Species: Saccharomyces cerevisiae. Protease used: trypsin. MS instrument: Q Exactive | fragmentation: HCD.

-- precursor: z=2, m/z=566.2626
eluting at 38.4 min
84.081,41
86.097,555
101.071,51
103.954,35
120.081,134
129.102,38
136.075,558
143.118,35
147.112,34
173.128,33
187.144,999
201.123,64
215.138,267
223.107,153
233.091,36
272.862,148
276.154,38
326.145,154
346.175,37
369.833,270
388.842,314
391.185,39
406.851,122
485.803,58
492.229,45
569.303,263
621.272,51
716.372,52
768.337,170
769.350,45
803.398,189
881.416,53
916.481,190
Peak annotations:
imm(K-NH3)	84.081
imm(L/I)	86.097
imm(F)	120.081
y(1)-H2O	129.102
imm(Y)	136.075
y(1)	147.112
a(2)	223.107
b(2)-H2O	233.091
y(2)	276.154
b(3)-H2O	346.175
y(3)	391.185
y(4)	492.229
y(5)	621.272
y(6)	768.337
y(7)	881.416
Putative peptide: YSLFETDEK (near certain)
Modifications: none; Elemental formula: C51H74N10O19; Matched intensity: 38%; Bonds covered: 7 of 8; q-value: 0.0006; Protein: CTD kinase subunit beta (CTK2, P46962); Species: Saccharomyces cerevisiae; Stretches of unproven order: Y1-S2